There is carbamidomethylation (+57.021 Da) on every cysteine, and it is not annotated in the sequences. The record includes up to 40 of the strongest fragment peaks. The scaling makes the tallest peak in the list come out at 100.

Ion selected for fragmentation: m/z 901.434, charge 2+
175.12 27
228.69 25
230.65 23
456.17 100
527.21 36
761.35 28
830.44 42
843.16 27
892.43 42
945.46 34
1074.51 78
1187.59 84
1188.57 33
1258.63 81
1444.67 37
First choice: QTQDAALEDNALEIDR
Confidence: highly likely
Explained intensity: 75%
Bond coverage: 6 of 15
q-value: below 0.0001
Protein match: Intermediate filament-like cell shape determinant creS (creS, A0A0H3CD98)
Protein positions: 130-145
Protein's organism: Caulobacter vibrioides
Measured neutral mass: 1800.853 Da
Order not fixed by the main ion series: Q1-A5, N10-D15
Peak annotations: 175.12 = y1; 456.17 = b4-NH3; 527.21 = b5-NH3; 830.44 = y7; 892.43 = parent-H2O^2; 945.46 = y8; 1074.51 = y9; 1187.59 = y10; 1258.63 = y11

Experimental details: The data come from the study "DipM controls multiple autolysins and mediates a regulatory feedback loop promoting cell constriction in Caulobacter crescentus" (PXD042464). The material is from Caulobacter vibrioides. Sample details: strain: NA1000 derivative; material: cells; extract: anti-FLAG co-immunoprecipitation after formaldehyde crosslinking. Peptides were generated by digestion with trypsin. How were the spectra acquired? On Q Exactive Plus, using HCD.